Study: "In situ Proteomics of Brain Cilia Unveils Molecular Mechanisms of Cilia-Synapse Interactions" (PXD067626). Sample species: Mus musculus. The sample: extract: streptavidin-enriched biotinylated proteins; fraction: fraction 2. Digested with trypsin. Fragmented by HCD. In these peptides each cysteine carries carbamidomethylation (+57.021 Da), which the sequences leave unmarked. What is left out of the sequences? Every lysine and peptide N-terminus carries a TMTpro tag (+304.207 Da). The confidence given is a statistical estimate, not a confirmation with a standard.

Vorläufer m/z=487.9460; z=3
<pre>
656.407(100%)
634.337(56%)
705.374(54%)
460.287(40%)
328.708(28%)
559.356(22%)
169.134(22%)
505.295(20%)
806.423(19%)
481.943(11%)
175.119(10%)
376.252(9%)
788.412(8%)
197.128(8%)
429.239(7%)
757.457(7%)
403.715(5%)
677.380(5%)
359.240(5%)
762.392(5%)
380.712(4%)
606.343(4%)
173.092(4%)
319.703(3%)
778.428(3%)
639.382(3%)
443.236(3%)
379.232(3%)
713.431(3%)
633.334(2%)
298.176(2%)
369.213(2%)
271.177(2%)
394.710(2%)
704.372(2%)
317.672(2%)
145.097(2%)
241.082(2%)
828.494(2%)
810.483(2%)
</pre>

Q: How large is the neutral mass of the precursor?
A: 1460.816 Da, where the mass equals 3 times (m/z − 1.00728).

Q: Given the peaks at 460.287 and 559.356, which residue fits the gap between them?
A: For a gap of 99.069, the match is valine (V), with residue mass 99.068.

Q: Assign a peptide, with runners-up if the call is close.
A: AEEATPVTALR [near certain]

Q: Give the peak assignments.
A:
145.097  internal AT-CO
169.134  internal PV-CO
173.092  internal AT
175.119  y1
197.128  internal PV
271.177  y2-NH3
298.176  internal TPV
319.703  y6-H2O(2+)
328.708  y6(2+)
359.240  y3
369.213  internal ATPV
376.252  b1
379.232  y7(2+)
460.287  y4
481.943  precursor-H2O(3+)
505.295  b2
559.356  y5
606.343  a3
634.337  b3
639.382  y6-NH3
656.407  y6
677.380  a4
705.374  b4
757.457  y7
778.428  a5
788.412  b5-H2O
806.423  b5
810.483  y8-H2O
828.494  y8

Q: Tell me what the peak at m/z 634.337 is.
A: That peak, m/z 634.337, is b3: the first 3 residues (AEE), charge 1+.